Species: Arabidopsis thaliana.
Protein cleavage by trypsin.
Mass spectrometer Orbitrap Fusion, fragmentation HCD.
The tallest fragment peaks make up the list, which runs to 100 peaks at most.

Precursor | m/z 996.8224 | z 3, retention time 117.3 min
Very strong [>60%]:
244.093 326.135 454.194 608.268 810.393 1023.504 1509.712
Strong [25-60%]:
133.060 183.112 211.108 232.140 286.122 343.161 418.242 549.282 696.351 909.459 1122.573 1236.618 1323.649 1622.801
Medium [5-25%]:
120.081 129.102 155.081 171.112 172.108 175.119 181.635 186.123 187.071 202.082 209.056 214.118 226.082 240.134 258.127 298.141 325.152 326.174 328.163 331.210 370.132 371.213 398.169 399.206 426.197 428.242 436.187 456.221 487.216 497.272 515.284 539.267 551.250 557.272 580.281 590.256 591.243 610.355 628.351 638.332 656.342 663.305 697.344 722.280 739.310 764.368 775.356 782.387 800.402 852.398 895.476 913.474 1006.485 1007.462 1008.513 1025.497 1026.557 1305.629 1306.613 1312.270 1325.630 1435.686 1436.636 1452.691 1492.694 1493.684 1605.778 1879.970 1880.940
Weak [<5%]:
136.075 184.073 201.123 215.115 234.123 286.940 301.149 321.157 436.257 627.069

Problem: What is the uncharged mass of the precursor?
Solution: Using (m/z − 1.00728) × 3, the mass is 2987.445 Da.

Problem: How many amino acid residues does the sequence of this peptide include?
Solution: It contains 29 residues.

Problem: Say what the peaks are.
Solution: 175.119 -> y_1, 232.140 -> y_2, 331.210 -> y_3, 418.242 -> y_4, 549.282 -> y_5, 696.351 -> y_6, 810.393 -> y_7, 909.459 -> y_8, 1023.504 -> y_9, 1122.573 -> y_10, 1236.618 -> y_11, 1323.649 -> y_12, 1452.691 -> y_13, 1509.712 -> y_14, 1622.801 -> y_15, 211.108 -> b_2, 326.135 -> b_3, 454.194 -> b_4, 551.250 -> b_5, 608.268 -> b_6, 739.310 -> b_7, 852.398 -> b_8, 215.115 -> y_2-17, 1006.485 -> y_9-17, 1305.629 -> y_12-18, 1306.613 -> y_12-17, 1492.694 -> y_14-17, 1605.778 -> y_15-17, 436.187 -> b_4-18, 590.256 -> b_6-18, 591.243 -> b_6-17, 722.280 -> b_7-17, 183.112 -> a_2, 298.141 -> a_3, 426.197 -> a_4, 155.081 -> internal-PG, 171.112 -> internal-IG, 184.073 -> internal-SN-18, 186.123 -> internal-NV-28, 187.071 -> internal-GE, 201.123 -> internal-TV, 202.082 -> internal-SN, 214.118 -> internal-NV, 244.093 -> internal-DQ, 286.122 -> internal-PGM, 301.149 -> internal-SNV, 328.163 -> internal-NVN, 343.161 -> internal-VDQ, 398.169 -> internal-DQPG, 399.206 -> internal-PGMI, 557.272 -> internal-PGMIGT, 120.081 -> imm(F)

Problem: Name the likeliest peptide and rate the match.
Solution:
1) (-17.03)-QVDQPGMIGTVGSILGESNVNVNFMSVGR: 99%

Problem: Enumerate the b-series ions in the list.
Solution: b2, b3, b4, b5, b6, b7 and b8.